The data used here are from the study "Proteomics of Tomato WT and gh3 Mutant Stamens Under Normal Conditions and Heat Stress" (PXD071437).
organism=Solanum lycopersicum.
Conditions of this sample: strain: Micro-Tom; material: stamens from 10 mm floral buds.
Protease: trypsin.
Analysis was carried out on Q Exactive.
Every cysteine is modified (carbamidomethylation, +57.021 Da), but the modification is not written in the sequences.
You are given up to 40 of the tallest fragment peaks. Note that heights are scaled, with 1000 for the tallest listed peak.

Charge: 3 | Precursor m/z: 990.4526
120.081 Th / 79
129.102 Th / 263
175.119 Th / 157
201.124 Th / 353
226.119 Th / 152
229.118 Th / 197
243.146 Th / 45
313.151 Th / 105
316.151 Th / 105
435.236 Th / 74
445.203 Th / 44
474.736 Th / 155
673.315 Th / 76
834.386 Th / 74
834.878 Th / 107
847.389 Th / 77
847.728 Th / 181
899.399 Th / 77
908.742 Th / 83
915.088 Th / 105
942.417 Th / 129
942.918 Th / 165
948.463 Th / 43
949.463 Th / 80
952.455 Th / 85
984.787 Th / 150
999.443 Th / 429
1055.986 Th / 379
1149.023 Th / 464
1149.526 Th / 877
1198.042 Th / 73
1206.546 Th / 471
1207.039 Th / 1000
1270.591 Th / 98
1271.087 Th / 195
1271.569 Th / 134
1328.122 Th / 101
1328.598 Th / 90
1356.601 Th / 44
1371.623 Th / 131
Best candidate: DLSNKDWLNSEFFFYDENRNPYR, confident
Mass error: -1.9 ppm
Share of listed intensity explained: 76%
Backbone bonds with an ion: 12 of 22
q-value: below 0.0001
Observed mass: 2968.336 Da
Peaks accounted for:
y1 175.119
y3 435.236
y7 948.463
y7(2+) 474.736
y12(2+) 834.386
y14(2+) 942.417
y15(2+) 999.443
y16(2+) 1055.986
y17(2+) 1149.023
y18(2+) 1206.546
y19(2+) 1270.591
b2 229.118
b3 316.151
b6 673.315
y10-NH3 1356.601
a2 201.124
p-NH3(3+) 984.787
internal-NK 243.146
internal-SNKD 445.203
imm(F) 120.081
y14(2+) isotope 942.918
y17(2+) isotope 1149.526
y18(2+) isotope 1207.039
y19(2+) isotope 1271.087